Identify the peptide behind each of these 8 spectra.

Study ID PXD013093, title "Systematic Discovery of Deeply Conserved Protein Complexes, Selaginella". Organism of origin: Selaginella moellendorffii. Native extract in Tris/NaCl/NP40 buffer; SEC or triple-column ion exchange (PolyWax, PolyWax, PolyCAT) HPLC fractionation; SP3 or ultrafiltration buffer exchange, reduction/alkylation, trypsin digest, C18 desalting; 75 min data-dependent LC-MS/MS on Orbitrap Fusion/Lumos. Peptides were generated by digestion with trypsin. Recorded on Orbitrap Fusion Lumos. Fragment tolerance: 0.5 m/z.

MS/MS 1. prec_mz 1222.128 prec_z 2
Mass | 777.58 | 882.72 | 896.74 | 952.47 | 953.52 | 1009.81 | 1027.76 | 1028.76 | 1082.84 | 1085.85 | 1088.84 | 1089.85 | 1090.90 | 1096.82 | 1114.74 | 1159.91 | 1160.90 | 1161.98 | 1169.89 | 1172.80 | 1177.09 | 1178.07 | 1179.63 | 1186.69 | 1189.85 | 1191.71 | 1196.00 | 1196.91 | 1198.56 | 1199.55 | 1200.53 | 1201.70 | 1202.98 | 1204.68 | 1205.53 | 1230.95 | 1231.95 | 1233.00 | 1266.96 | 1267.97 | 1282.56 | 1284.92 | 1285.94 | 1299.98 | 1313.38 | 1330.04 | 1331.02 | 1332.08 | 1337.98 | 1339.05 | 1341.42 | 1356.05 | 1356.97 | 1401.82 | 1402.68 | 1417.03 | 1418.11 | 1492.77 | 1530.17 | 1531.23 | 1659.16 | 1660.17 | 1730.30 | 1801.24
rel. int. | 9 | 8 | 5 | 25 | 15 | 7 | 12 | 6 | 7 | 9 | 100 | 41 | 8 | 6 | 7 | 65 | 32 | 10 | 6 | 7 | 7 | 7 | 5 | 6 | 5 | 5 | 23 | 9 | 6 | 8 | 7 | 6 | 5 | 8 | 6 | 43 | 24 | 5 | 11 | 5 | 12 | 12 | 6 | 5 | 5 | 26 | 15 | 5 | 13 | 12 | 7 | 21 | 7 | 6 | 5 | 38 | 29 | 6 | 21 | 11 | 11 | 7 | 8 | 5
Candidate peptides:
* WTVQQAAELSVAAPTIEASLDSR | almost certain
Chemical formula: C106H171N29O37; Observed mass: 2442.241 Da
Labelled peaks: 1088.84 -> y10 | 1159.91 -> y11 | 1230.95 -> y12 | 1089.85 -> y10 iso1 | 1417.03 -> y14 | 1160.90 -> y11 iso1 | 1418.11 -> y14 iso1 | 1330.04 -> y13 | 1231.95 -> y12 iso1 | 1196.00 -> b11-H2O | 1356.05 -> b13 | 1530.17 -> y15 | 1331.02 -> y13 iso1 | 1337.98 -> b13-H2O | 1027.76 -> b9 | 1339.05 -> b13-H2O iso1 | 1284.92 -> b12 | 1531.23 -> y15 iso1 | 1659.16 -> y16 | 1266.96 -> b12-H2O | 777.58 -> y7 | 1730.30 -> y17 | 1660.17 -> y16 iso1 | 1009.81 -> b9-H2O | 1114.74 -> b10 | 1356.97 -> b13 iso1 | 1096.82 -> b10-H2O | 1028.76 -> b9 iso1 | 1285.94 -> b12 iso1 | 1801.24 -> y18 | 896.74 -> b8-H2O

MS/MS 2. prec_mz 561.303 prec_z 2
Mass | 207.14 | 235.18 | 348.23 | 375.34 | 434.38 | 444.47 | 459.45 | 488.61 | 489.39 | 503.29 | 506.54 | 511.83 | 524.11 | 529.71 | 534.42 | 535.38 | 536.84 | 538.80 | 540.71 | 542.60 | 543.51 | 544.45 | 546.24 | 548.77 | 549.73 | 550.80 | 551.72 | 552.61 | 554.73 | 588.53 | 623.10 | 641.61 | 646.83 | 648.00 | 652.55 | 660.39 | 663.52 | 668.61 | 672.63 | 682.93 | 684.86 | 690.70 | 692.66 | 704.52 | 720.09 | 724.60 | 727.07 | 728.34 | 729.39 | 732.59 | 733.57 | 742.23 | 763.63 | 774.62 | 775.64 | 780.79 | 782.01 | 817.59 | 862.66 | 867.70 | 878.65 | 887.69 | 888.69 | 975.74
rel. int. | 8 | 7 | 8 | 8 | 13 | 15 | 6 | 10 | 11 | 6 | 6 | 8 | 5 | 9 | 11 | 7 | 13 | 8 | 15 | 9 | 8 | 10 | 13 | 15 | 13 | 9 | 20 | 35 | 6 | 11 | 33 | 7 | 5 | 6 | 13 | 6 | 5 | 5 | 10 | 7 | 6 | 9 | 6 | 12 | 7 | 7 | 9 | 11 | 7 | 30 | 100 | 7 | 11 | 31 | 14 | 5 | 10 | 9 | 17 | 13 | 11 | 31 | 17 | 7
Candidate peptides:
* SFLWEQALK | almost certain
Chemical formula: C54H80N12O14; Observed mass: 1120.591 Da
Labelled peaks: 552.61 -> prec-H2O(2+) | 887.69 -> y7 | 774.62 -> y6 | 862.66 -> b7 | 888.69 -> y7 iso1 | 444.47 -> y7(2+) | 775.64 -> y6 iso1 | 534.42 -> b4 | 588.53 -> y5 | 348.23 -> b3 | 235.18 -> b2 | 975.74 -> b8 | 506.54 -> a4 | 459.45 -> y4 | 663.52 -> b5

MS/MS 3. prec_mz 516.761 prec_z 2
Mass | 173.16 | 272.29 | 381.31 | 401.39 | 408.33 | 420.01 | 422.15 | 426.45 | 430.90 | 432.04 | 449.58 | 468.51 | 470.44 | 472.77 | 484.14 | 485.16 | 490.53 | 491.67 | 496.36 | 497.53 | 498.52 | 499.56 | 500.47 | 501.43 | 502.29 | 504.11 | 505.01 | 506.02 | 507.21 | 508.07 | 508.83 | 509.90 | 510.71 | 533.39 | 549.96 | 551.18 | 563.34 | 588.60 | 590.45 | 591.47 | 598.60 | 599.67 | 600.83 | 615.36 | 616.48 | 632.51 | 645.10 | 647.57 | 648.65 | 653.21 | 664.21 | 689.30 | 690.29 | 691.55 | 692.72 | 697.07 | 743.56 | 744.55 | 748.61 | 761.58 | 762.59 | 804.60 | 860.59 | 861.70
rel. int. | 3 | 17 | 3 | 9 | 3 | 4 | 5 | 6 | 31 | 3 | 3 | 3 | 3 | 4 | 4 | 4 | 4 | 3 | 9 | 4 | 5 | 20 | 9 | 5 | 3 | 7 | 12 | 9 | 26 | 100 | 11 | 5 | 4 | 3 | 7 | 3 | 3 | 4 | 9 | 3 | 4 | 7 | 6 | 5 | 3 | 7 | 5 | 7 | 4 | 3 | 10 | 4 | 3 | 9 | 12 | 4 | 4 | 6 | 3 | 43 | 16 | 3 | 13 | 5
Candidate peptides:
* TAVNM[Oxidation]VEPR | almost certain
Chemical formula: C42H73N13O15S; Observed mass: 1031.507 Da
Labelled peaks: 508.07 -> prec-H2O(2+) | 761.58 -> y6 | 430.90 -> y7(2+) | 272.29 -> b3 or y2 | 762.59 -> y6 iso1 | 860.59 -> y7 | 500.47 -> y4 | 401.39 -> y3 | 632.51 -> b6 | 647.57 -> y5 | 615.36 -> b6-NH3 | 861.70 -> y7 iso1 | 648.65 -> y5 iso1 | 533.39 -> b5

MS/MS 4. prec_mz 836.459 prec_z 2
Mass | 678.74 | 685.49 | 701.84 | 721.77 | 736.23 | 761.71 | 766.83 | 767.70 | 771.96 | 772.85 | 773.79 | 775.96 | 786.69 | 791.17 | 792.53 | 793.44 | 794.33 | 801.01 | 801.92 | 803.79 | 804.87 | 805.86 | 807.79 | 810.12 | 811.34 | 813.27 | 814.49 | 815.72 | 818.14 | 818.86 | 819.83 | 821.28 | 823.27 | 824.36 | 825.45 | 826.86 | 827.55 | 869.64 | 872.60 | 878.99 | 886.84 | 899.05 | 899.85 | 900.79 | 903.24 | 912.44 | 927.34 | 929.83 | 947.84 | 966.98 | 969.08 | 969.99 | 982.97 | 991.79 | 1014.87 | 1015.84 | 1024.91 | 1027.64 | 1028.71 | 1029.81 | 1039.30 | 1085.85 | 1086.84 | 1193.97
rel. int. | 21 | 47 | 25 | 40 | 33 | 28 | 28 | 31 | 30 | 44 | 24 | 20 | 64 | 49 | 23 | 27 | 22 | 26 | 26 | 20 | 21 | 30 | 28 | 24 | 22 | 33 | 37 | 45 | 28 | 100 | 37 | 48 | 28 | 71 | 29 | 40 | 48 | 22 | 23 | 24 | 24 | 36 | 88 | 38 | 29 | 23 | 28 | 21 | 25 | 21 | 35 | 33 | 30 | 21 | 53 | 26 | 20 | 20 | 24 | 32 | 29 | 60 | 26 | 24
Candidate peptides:
* MVLNEADLTNALLVR | highly likely
Chemical formula: C72H126N20O23S; Observed mass: 1670.903 Da
Labelled peaks: 899.85 -> y8 | 786.69 -> y7 | 1085.85 -> y10 | 1014.87 -> y9 | 827.55 -> prec-H2O(2+) | 685.49 -> y6 | 721.77 -> y13(2+) | 900.79 -> y8 iso1 | 1015.84 -> y9 iso1 | 1086.84 -> y10 iso1 | 869.64 -> b8-NH3

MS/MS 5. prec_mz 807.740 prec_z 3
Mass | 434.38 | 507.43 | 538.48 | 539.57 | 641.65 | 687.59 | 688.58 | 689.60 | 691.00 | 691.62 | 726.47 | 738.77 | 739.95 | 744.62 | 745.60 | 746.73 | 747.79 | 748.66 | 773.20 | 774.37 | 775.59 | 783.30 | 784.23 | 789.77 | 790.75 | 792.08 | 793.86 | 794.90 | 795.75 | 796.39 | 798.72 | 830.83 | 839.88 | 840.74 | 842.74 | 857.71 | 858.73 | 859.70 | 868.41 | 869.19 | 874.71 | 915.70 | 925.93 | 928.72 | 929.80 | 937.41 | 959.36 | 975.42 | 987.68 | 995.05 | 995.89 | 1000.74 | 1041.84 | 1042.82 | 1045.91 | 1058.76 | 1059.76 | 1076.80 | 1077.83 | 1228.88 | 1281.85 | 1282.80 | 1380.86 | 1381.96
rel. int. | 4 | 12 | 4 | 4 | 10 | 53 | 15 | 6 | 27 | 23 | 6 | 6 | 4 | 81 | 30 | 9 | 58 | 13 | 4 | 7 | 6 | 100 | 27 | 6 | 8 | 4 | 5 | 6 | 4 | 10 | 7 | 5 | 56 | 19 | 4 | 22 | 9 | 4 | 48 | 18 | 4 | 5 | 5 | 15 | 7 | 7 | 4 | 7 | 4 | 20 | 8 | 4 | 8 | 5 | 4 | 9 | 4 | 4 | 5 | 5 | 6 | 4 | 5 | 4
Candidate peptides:
* M[Oxidation]PYVPGFESAGEVIAIGPGVTDAK | highly likely
Chemical formula: C109H169N25O35S; Observed mass: 2420.198 Da
Labelled peaks: 783.30 -> b15(2+) | 744.62 -> y8 | 747.79 -> b14(2+) | 839.88 -> b16(2+) | 687.59 -> y7 | 868.41 -> b17(2+) | 745.60 -> y8 iso1 | 691.00 -> b13(2+) | 857.71 -> y9 | 688.58 -> y7 iso1 | 928.72 -> y10 | 507.43 -> b4 | 641.65 -> b12(2+) | 858.73 -> y9 iso1 | 1041.84 -> y11 | 929.80 -> y10 iso1 | 726.47 -> y8-H2O | 1281.85 -> b12 | 1380.86 -> b13 | 1042.82 -> y11 iso1 | 1282.80 -> b12 iso1 | 434.38 -> y4 | 1381.96 -> b13 iso1

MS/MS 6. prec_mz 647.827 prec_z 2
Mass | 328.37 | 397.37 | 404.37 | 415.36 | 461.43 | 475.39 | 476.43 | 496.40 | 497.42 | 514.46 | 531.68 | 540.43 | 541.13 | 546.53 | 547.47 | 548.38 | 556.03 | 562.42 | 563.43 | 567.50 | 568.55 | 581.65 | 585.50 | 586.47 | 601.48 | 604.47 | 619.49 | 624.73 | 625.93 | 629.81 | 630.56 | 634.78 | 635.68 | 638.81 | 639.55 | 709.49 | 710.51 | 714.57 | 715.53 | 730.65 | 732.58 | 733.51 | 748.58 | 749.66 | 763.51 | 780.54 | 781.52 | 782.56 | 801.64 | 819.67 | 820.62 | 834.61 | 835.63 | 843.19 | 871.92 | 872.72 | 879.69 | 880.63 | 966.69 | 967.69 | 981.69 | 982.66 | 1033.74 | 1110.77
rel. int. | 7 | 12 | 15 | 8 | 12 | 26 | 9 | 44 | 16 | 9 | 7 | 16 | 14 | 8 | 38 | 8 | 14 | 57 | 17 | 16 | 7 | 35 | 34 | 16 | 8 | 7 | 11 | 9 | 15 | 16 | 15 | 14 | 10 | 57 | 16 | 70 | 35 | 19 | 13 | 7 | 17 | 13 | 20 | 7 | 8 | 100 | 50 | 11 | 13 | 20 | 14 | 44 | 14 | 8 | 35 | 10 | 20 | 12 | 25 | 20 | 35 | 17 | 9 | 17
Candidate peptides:
* DVLSVAFSADNR with an M+1 precursor | highly likely
* ALEFWTGEVSR | less likely
Another sequence also explains some of the peaks.
Chemical formula: C55H88N16O20; Observed mass: 1293.639 Da (M+1 peak)
Labelled peaks (first sequence): 780.54 -> y7 | 709.49 -> y6 | 638.81 -> prec-H2O(2+) | 562.42 -> y5 | 781.52 -> y7 iso1 | 496.40 -> b5-H2O | 710.51 -> y6 iso1 | 585.50 -> b6 | 475.39 -> y4 | 966.69 -> y9 | 879.69 -> y8 | 819.67 -> b8 | 714.57 -> b7-H2O | 563.43 -> y5 iso1 | 732.58 -> b7 | 540.43 -> y10(2+) | 567.50 -> b6-H2O | 586.47 -> b6 iso1 | 497.42 -> b5-H2O iso1 | 404.37 -> y3 | 801.64 -> b8-H2O | 880.63 -> y8 iso1 | 397.37 -> b4-H2O | 476.43 -> y4 iso1 | 514.46 -> b5 | 763.51 -> y7-NH3 | 415.36 -> b4 | 568.55 -> b6-H2O iso1 | 328.37 -> b3

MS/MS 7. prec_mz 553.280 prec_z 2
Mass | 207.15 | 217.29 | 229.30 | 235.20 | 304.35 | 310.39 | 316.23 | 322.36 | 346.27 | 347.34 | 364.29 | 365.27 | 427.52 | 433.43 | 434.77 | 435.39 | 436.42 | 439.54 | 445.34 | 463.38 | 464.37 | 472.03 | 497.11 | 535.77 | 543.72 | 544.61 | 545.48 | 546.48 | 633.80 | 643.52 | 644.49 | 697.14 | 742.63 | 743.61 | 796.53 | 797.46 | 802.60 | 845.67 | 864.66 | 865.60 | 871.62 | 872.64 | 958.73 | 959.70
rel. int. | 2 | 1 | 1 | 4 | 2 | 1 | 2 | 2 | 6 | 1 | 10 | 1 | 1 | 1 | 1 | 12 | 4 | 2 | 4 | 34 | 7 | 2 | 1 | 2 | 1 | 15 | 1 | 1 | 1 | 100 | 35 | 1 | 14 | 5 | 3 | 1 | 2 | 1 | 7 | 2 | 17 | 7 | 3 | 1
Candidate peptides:
* FSEVPLEER | almost certain
Chemical formula: C49H76N12O17; Observed mass: 1104.545 Da
Labelled peaks: 643.52 -> y5 | 644.49 -> y5 iso1 | 463.38 -> b4 | 871.62 -> y7 | 544.61 -> prec-H2O(2+) | 742.63 -> y6 | 435.39 -> a4 | 364.29 -> b3 | 872.64 -> y7 iso1 | 464.37 -> b4 iso1 | 346.27 -> b3-H2O | 743.61 -> y6 iso1 | 445.34 -> b4-H2O | 235.20 -> b2 | 958.73 -> y8 | 802.60 -> b7 | 304.35 -> y2 | 959.70 -> y8 iso1 | 365.27 -> b3 iso1

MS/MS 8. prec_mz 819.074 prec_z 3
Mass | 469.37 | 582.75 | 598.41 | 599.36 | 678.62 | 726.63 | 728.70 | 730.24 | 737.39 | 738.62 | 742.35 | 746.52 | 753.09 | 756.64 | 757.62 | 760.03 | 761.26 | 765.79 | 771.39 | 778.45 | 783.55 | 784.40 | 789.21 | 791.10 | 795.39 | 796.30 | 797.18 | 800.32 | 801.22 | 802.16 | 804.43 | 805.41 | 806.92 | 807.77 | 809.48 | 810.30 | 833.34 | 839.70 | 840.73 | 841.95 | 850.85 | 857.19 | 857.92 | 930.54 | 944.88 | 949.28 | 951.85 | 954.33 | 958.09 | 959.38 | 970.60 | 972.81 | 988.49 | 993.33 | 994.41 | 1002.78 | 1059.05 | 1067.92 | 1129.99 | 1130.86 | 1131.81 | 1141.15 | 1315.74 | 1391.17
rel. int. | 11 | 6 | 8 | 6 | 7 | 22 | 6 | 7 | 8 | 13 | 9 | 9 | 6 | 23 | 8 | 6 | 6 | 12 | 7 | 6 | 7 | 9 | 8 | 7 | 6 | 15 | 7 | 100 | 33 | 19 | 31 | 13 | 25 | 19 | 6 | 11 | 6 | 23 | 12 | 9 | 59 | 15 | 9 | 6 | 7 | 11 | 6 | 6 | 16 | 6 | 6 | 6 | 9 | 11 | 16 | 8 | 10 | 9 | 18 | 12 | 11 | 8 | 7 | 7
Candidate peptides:
* LEDIATLTPSSIDEMIQEFFR | highly likely
Chemical formula: C109H171N25O37S; Observed mass: 2454.200 Da
Labelled peaks: 800.32 -> y13(2+) | 850.85 -> y14(2+) | 756.64 -> b7 | 839.70 -> y6 | 726.63 -> y5 | 994.41 -> b18(2+) | 738.62 -> b7-H2O | 840.73 -> y6 iso1 | 469.37 -> y3 | 993.33 -> y17(2+) | 1067.92 -> b19(2+) | 757.62 -> b7 iso1 | 1141.15 -> b20(2+) | 598.41 -> y4 | 791.10 -> y13-H2O(2+) | 970.60 -> y7